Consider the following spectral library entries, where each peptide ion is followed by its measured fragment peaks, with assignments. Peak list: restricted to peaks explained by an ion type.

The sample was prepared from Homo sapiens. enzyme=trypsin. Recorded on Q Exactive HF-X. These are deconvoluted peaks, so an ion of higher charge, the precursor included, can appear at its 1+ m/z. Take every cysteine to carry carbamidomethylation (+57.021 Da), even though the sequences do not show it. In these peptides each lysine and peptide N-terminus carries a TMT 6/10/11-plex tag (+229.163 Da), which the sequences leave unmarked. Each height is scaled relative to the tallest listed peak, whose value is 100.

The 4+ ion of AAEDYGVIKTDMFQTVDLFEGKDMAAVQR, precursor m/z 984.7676
120.0808 2 immonium F
175.1190 4 y1
230.1703 11 cleaved tag
273.2122 2 a1
286.1509 1 y2-NH3
301.2072 2 b1
372.2440 1 b2
501.2868 2 b3
616.3138 8 b4
675.3597 8 y6
790.3880 2 y7
836.3977 3 b6
935.4687 3 b7
1048.5485 2 b8
1204.6656 8 y9
1333.7081 3 y10
1405.8080 4 b9
1480.7742 4 y11
1593.8615 12 y12
1621.8844 14 b11
1752.9240 4 b12
1807.9624 1 y14
1899.9930 4 b13
1909.0031 1 y15
2028.0481 4 b14
2129.0962 2 b15
2315.1704 5 y18
2343.1917 9 b17
2456.2776 1 b18
2732.3816 2 b20
2888.4956 3 y21
3001.5896 2 y22
3261.6963 5 b23
3320.7402 5 y25
3435.7717 2 y26
3463.7637 1 b25
3936.0461 100 prec
Posterior probability: 99%

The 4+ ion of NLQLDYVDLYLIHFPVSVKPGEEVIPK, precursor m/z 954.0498
110.0712 32 immonium H
136.0757 29 immonium Y
229.1183 3 internal-LD
230.1701 21 cleaved tag
249.1597 2 internal-LY-CO
251.1502 6 internal-IH
257.1396 11 internal-HF-CO
277.1548 4 internal-LY
285.1347 15 internal-HF
344.2130 5 b1
364.2341 3 internal-LIH
376.2755 7 y1
378.1660 6 internal-DYV
457.2973 4 b2
473.3288 67 y2
493.1929 4 internal-DYVD
512.2352 3 internal-PGEEV
544.3667 2 internal-SVK
585.3562 11 b3
586.4127 6 y3
698.4407 11 b4
740.4876 18 internal-PVSVK
813.4673 35 b5
948.5364 3 a6
976.5308 34 b6
982.5787 3 y7-H2O
1075.5990 27 b7
1097.6410 24 y8
1190.6263 53 b8
1303.7095 34 b9
1454.9004 11 y9
1466.7723 19 b10
1579.8578 14 b11
1640.9996 15 y11
1692.9420 9 b12
1740.0704 4 y12
1829.9971 7 b13
1837.1211 100 y13
1977.0704 3 b14
1984.1902 30 y14
2121.2483 18 y15
2234.3313 5 y16
Posterior probability: 99%